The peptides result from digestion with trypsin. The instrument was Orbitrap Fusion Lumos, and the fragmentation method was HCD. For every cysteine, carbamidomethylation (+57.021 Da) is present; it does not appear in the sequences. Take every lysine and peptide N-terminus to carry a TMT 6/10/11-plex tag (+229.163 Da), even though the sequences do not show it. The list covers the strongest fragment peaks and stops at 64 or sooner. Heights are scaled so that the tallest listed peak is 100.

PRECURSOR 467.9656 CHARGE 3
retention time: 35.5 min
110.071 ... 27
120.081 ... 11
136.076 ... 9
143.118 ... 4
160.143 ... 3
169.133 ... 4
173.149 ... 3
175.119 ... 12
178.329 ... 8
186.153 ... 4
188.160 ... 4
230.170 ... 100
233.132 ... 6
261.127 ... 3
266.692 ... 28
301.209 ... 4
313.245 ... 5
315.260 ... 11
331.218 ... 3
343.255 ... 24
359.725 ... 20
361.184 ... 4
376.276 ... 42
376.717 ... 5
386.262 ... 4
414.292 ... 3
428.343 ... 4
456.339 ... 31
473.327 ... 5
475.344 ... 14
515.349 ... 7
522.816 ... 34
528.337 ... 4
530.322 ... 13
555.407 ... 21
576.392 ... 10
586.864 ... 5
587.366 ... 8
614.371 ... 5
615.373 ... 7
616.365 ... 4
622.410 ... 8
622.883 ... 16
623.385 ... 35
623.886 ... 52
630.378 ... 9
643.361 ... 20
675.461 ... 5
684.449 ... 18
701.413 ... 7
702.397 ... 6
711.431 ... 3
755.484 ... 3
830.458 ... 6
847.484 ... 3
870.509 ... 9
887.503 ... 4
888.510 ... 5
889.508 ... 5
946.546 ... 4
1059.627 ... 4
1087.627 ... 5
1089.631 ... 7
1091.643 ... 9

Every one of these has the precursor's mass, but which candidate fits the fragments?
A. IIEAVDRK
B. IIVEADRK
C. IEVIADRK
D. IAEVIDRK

B, i.e. IIVEADRK. Ion matches (b and y): 9 for A, 13 for B, 9 for C and 8 for D.

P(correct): 0.99
Peak assignments: {"y1": 376.276, "y2(2+)": 266.692, "y4(2+)": 359.725, "y5": 847.484, "y6": 946.546, "y7": 1059.627, "y7(2+)": 530.322, "b1": 343.255, "b2": 456.339, "b3": 555.407, "b4": 684.449, "b5": 755.484, "b6": 870.509, "y2-NH3": 515.349, "y3-NH3": 630.378, "y4-NH3": 701.413, "y5-NH3": 830.458, "a1": 315.260, "a2": 428.343, "intact tag": 230.170}